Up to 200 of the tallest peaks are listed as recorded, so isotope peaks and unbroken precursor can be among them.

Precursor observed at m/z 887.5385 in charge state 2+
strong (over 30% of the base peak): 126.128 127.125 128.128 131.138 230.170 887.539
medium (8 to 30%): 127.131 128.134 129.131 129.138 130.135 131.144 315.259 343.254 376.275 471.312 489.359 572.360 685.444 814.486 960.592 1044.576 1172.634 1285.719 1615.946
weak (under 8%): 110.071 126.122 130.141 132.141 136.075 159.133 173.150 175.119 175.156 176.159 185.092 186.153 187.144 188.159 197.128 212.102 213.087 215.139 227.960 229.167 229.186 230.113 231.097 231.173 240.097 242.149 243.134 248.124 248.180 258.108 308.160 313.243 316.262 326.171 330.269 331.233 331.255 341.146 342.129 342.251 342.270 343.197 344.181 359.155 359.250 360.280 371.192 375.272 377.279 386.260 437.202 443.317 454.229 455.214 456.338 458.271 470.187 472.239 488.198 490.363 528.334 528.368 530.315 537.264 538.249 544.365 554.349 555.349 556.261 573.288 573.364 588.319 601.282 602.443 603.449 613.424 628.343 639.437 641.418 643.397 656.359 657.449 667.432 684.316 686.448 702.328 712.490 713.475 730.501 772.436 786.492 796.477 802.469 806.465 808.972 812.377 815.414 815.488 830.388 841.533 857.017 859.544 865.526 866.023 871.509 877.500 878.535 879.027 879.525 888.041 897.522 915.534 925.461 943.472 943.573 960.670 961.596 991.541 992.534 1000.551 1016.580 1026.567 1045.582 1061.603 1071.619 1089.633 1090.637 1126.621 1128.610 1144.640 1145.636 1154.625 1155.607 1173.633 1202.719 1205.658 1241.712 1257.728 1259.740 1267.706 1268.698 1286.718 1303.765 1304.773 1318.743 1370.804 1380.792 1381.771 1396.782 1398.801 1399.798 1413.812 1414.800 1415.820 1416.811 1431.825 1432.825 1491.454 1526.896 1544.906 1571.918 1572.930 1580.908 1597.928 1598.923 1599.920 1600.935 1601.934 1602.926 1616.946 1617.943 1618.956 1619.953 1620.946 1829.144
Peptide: [TMT6plex]-LQTLETEQLLK[TMT6plex]
Reliability: confident, 99%
Competing matches: none in contention
Modified residues: a TMT 6/10/11-plex tag on the N-terminus and a TMT 6/10/11-plex tag on K11; Chemical formula: C74[13C]8H142N16[15N]2O24; Calculated mass: 1773.0653 Da; Observed mass: 1773.062 Da; Order not shown by the fragments: none
Peak assignments:
- 126.122: tag reporter
- 126.128: tag reporter
- 127.125: tag reporter
- 127.131: tag reporter
- 128.128: tag reporter
- 128.134: tag reporter
- 129.131: tag reporter
- 129.138: tag reporter
- 130.135: tag reporter
- 130.141: tag reporter
- 131.138: tag reporter
- 131.144: tag reporter
- 132.141: tag reporter isotope
- 187.144: internal-TL-CO
- 197.128: internal-TL-H2O
- 212.102: internal-QT-H2O
- 213.087: internal-ET-H2O
- 215.139: internal-TL
- 230.113: internal-QT
- 230.170: whole tag
- 231.097: internal-ET
- 231.173: whole tag isotope
- 240.097: internal-EQ-H2O
- 242.149: internal-QL
- 243.134: internal-LE
- 258.108: internal-EQ
- 315.259: a1
- 316.262: a1 isotope
- 326.171: internal-TLE-H2O
- 341.146: internal-TEQ-H2O
- 343.197: internal-QTL
- 343.254: b1
- 344.181: internal-TLE
- 359.155: internal-TEQ
- 359.250: y1-NH3
- 371.192: internal-EQL
- 376.275: y1
- 377.279: y1 isotope
- 443.317: a2
- 471.312: b2
- 472.239: internal-QTLE
- 488.198: internal-ETEQ
- 489.359: y2
- 490.363: y2 isotope
- 544.365: a3
- 554.349: b3-H2O
- 555.349: b3-H2O isotope
- 572.360: b3
- 573.364: b3 isotope
- 602.443: y3
- 603.449: y3 isotope
- 657.449: a4
- 667.432: b4-H2O
- 685.444: b4
- 686.448: b4 isotope
- 712.490: y4-H2O
- 713.475: y4-NH3
- 730.501: y4
- 786.492: a5
- 796.477: b5-H2O
- 814.486: b5
- 815.488: b5 isotope
- 841.533: y5-H2O
- 859.544: y5
- 878.535: parent-H2O++
- 879.027: parent-NH3++
- 879.525: parent-NH3++ isotope
- 887.539: parent++
- 888.041: parent++ isotope
- 897.522: b6-H2O
- 915.534: b6
- 943.573: y6-NH3
- 960.592: y6
- 961.596: y6 isotope
- 1016.580: a7
- 1026.567: b7-H2O
- 1044.576: b7
- 1045.582: b7 isotope
- 1071.619: y7-H2O
- 1089.633: y7
- 1090.637: y7 isotope
- 1144.640: a8
- 1145.636: a8 isotope
- 1154.625: b8-H2O
- 1155.607: b8-NH3
- 1172.634: b8
- 1173.633: b8 isotope
- 1202.719: y8
- 1257.728: a9
- 1267.706: b9-H2O
- 1285.719: b9
- 1286.718: b9 isotope
- 1303.765: y9
- 1304.773: y9 isotope
- 1370.804: a10
- 1380.792: b10-H2O
- 1381.771: b10-NH3
- 1398.801: b10
- 1399.798: b10 isotope
- 1413.812: y10-H2O
- 1414.800: y10-NH3
- 1431.825: y10
- 1432.825: y10 isotope

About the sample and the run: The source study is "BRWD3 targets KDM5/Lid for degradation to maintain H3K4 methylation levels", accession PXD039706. Organism: Drosophila melanogaster. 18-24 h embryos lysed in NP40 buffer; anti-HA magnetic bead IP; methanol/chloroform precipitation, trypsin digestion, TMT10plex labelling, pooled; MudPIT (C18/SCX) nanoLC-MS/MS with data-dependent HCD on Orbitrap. Experimental condition: material: embryos; time: 18-24 h after egg laying; extract: anti-HA immunoprecipitation; mixed conditions: BRWD3-HA IP and Oregon-R control IP, 3 replicates each. Protein cleavage by trypsin. Instrument: Orbitrap Fusion; fragmentation: HCD.